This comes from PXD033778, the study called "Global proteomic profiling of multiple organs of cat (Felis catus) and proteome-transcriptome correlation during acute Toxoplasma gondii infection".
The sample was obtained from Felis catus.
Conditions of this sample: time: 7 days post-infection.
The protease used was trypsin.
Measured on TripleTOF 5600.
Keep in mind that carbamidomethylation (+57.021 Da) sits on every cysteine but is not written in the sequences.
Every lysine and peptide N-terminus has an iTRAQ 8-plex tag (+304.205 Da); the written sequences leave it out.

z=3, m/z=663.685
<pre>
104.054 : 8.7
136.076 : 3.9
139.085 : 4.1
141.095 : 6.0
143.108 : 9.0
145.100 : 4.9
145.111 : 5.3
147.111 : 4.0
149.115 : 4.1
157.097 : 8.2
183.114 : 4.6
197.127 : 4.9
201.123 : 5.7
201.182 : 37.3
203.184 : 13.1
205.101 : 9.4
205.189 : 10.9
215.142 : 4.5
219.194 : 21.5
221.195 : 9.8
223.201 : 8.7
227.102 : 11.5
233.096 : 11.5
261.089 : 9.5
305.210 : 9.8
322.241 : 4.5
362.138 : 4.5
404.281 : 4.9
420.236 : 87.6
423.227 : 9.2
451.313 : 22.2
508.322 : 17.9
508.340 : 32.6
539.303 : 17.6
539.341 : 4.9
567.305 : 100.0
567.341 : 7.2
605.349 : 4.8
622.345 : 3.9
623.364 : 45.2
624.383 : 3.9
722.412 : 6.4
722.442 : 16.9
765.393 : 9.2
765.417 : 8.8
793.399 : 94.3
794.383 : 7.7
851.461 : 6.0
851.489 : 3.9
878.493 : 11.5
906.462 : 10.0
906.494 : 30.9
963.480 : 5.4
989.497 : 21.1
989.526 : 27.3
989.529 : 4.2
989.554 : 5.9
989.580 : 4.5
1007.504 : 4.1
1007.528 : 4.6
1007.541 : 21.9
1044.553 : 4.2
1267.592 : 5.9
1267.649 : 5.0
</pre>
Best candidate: DFPELTMEVDGK (0.99)
Modified residues: only the fixed ones | Explained intensity: 63% | Bonds covered: 10 of 11 | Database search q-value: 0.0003 | Protein match: V-type proton ATPase catalytic subunit A (ATP6V1A, A0ABI7XGE4) | Location: 291-302 | Taxon: Felis catus | Order not shown by the fragments: P3-E4
What each peak is:
b2	567.305
b4	793.399
b1	420.236
y3	623.364
y2	508.340
b5	906.494
b6-H2O	989.526
y1	451.313
b6	1007.541
a2	539.303
y4	722.442
internal PE	227.102
internal TM	233.096
a5	878.493
intact tag	305.210
internal ME	261.089
internal TM-CO	205.101
imm M	104.054
y3-H2O	605.349
internal TME	362.138
y5	851.489